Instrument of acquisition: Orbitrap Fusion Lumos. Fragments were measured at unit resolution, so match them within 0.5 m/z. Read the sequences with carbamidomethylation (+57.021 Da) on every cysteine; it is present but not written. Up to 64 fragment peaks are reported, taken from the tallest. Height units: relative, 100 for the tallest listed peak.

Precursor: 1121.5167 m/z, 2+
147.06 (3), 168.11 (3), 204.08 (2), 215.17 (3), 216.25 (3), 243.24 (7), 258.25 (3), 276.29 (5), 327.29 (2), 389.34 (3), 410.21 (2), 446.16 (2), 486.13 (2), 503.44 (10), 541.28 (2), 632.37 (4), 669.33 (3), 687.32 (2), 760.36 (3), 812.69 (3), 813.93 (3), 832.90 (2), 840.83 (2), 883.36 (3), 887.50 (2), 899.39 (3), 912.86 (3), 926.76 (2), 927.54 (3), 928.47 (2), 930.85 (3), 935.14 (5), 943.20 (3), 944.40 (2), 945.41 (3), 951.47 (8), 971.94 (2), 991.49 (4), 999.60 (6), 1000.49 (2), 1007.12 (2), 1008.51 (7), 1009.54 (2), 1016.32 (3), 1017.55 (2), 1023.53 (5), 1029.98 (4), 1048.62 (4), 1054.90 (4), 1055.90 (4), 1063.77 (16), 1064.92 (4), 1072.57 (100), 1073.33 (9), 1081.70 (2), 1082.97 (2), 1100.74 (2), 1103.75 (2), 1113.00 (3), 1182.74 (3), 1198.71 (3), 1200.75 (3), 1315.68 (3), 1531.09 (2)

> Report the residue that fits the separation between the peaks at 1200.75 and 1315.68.
The gap equals 114.93 and corresponds to aspartate (D), which has a residue mass of 115.03.

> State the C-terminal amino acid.
Lysine [K].

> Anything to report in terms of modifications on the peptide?
Yes. Present: phosphorylation on S12.

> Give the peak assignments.
147.06 (y1) | 276.29 (y2) | 389.34 (y3) | 503.44 (y4) | 632.37 (y5) | 760.36 (y6) | 1198.71 (y9) | 243.24 (b2) | 687.32 (b6) | 945.41 (b8) | 1200.75 (b10) | 1315.68 (b11) | 258.25 (y2-H2O) | 1100.74 (y9-H3PO4) | 541.28 (b5-H2O) | 669.33 (b6-H2O) | 1182.74 (b10-H2O) | 935.14 (b16-H3PO4++) | 999.60 (b17-H3PO4++) | 215.17 (a2) | 1072.57 (parent-H3PO4++)

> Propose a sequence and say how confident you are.
IESQTQEEVRDS(+79.97)KENIEK (prob. 98%)

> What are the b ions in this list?
b2, b6, b8, b10 and b11.